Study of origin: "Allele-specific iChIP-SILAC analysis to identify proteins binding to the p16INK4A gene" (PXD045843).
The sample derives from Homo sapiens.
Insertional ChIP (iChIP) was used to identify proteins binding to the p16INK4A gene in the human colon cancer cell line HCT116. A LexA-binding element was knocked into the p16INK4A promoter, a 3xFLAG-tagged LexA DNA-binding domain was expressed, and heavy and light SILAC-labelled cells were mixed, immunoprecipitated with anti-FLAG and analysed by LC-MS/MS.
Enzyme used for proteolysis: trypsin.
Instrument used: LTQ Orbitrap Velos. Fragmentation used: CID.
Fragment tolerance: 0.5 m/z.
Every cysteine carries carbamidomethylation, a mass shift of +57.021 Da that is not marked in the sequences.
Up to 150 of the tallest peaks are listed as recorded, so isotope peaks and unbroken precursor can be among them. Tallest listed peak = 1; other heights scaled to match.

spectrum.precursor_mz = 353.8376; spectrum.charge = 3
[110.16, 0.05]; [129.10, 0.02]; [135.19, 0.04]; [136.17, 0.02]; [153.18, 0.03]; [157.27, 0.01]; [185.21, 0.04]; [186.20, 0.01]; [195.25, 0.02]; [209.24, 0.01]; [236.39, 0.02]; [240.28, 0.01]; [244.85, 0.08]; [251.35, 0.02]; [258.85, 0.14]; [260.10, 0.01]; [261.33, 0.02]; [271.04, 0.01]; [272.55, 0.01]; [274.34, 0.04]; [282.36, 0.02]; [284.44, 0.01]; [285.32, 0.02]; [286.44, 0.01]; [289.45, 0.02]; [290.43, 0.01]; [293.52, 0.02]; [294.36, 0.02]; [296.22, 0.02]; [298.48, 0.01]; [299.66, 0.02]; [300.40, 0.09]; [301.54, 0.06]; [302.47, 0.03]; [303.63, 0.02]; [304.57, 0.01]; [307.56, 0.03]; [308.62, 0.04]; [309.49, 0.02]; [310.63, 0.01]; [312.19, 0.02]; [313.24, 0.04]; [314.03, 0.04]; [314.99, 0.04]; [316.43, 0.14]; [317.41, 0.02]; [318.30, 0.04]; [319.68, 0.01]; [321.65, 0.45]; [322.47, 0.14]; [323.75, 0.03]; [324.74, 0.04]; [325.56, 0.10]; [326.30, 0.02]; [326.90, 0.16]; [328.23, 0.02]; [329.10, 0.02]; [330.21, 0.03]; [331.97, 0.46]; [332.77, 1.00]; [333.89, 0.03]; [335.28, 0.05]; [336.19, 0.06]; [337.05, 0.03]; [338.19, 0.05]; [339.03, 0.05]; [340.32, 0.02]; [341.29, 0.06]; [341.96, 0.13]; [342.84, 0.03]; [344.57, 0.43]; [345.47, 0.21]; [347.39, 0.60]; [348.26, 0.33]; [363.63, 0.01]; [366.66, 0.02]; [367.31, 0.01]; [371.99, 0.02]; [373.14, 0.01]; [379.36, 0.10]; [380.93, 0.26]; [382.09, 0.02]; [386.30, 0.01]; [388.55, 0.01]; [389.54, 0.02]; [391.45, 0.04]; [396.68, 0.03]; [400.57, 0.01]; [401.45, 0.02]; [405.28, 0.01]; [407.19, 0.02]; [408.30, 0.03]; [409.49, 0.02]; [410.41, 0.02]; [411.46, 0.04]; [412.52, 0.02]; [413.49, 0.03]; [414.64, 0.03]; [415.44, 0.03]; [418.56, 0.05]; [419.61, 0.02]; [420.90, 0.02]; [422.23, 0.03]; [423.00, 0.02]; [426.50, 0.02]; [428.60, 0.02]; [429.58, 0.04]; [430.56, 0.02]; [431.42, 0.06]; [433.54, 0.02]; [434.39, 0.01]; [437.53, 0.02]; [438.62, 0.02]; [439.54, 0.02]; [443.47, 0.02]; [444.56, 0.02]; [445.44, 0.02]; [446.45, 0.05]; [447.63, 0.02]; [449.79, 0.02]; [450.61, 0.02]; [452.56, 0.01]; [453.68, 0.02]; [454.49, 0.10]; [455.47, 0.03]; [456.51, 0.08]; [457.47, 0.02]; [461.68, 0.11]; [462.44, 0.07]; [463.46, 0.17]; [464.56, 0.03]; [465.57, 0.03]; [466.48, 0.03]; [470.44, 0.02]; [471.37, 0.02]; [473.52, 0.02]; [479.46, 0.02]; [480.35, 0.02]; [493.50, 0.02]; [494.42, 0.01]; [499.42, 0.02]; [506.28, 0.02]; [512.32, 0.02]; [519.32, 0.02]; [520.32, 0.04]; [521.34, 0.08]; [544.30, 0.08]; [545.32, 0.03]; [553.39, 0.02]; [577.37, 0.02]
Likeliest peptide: HGLAHDEM(+15.99)K(+6.02)
Probability: 95%
Elemental formula: C37[13C]6H68N14O15S
Calculated monoisotopic mass: 1058.4911 Da
Mass error: -0.1 ppm
Explained intensity: 12%
Backbone bonds with an ion: 7 of 8
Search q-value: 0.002
From protein: Thyroid hormone receptor-associated protein 3 (THRAP3, Q9Y2W1)
Protein positions: 689-697
Species: Homo sapiens
Measured neutral mass: 1058.491 Da
Order taken from the database: L3-A4
Peak assignments: 300.40 [y2] | 544.30 [y4] | 461.68 [y8++] | 195.25 [b2] | 379.36 [b4] | 258.85 [b5++] | 316.43 [b6++] | 380.93 [b7++] | 454.49 [b8++] | 545.32 [y4 isotope]